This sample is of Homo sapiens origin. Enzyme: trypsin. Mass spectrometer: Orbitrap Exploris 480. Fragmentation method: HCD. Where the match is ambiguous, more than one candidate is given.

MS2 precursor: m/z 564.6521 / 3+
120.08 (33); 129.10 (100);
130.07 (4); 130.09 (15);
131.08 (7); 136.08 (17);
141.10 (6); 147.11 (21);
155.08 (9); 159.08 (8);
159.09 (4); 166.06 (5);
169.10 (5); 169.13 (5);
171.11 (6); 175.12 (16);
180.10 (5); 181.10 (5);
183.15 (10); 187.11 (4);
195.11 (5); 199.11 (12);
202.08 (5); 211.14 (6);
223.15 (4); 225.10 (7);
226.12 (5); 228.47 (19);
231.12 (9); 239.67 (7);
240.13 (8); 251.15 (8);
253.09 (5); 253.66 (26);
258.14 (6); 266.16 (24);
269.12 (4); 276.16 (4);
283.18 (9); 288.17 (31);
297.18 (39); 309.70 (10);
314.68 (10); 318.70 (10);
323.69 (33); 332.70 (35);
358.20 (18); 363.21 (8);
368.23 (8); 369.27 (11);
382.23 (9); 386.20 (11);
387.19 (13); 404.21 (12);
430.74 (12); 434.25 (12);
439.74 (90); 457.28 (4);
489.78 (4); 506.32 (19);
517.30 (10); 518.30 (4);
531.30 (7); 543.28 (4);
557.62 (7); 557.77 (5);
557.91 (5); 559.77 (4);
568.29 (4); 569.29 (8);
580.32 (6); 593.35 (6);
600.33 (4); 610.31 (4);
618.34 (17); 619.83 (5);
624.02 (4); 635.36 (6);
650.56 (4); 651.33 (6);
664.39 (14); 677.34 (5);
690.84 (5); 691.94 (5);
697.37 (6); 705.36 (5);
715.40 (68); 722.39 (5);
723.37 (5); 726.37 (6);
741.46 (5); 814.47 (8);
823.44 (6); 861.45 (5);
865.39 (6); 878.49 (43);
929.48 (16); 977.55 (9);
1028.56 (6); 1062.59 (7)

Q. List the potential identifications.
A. RLVHSAVDVPTIQEK
Probability correct: 0.99

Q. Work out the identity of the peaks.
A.
m/z 147.11: y1
m/z 276.16: y2
m/z 404.21: y3
m/z 517.30: y4
m/z 618.34: y5
m/z 715.40: y6
m/z 358.20: y6++
m/z 814.47: y7
m/z 929.48: y8
m/z 1028.56: y9
m/z 369.27: b3
m/z 506.32: b4
m/z 253.66: b4++
m/z 593.35: b5
m/z 297.18: b5++
m/z 664.39: b6
m/z 332.70: b6++
m/z 382.23: b7++
m/z 878.49: b8
m/z 439.74: b8++
m/z 977.55: b9
m/z 129.10: y1-H2O
m/z 130.09: y1-NH3
m/z 258.14: y2-H2O
m/z 386.20: y3-H2O
m/z 387.19: y3-NH3
m/z 600.33: y5-H2O
m/z 288.17: b5-H2O++
m/z 323.69: b6-H2O++
m/z 861.45: b8-NH3
m/z 430.74: b8-H2O++
m/z 131.08: int SA-CO
m/z 159.08: int SA
m/z 171.11: int AV
m/z 181.10: int PT-H2O
m/z 199.11: int PT
m/z 225.10: int HS
m/z 569.29: int PTIQE
Probable co-eluting peptide: KHPAPPPSNYEILVK, 3+, precursor 563.98. Ions: b3 363.21, b4 434.25, b5 531.30, y9 1062.59